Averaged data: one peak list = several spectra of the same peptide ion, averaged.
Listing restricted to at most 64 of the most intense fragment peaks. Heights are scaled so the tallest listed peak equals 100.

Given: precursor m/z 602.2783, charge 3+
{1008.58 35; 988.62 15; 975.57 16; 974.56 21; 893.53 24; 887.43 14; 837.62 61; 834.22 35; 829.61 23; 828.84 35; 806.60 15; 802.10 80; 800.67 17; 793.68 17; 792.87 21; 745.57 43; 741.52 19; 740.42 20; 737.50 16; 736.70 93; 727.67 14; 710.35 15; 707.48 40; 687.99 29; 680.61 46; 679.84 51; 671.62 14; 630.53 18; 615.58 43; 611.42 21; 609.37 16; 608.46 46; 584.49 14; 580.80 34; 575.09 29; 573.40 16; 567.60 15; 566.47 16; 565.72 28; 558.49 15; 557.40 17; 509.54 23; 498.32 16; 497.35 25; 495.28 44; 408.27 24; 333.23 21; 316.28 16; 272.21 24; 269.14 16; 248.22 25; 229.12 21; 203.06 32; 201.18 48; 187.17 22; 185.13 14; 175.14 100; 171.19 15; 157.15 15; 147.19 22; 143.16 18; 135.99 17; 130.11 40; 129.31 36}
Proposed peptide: MALDDNHDSVVLSC[Carbamidomethyl]TK [0.99]
Molecular formula: C73H121N21O28S2
Matched intensity: 41%
Bonds covered: 15 of 15
Order not shown by the fragments: none
Peaks accounted for:
mz,ion
175.14,a2
802.10,y14²⁺
837.62,y15²⁺
608.46,y5
495.28,y4
745.57,y13²⁺
130.11,y1-NH3
707.48,y6
1008.58,y9
203.06,b2
687.99,y12²⁺
248.22,y2
408.27,y3
893.53,y8
147.19,y1
630.53,y11²⁺
316.28,b3
609.37,y5+i
573.40,y10²⁺
806.60,y7
185.13,b2-H2O

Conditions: Species: Zea mays. Ion dissociation was performed by HCD. Low-resolution MS/MS; allow 0.5 m/z on fragment masses.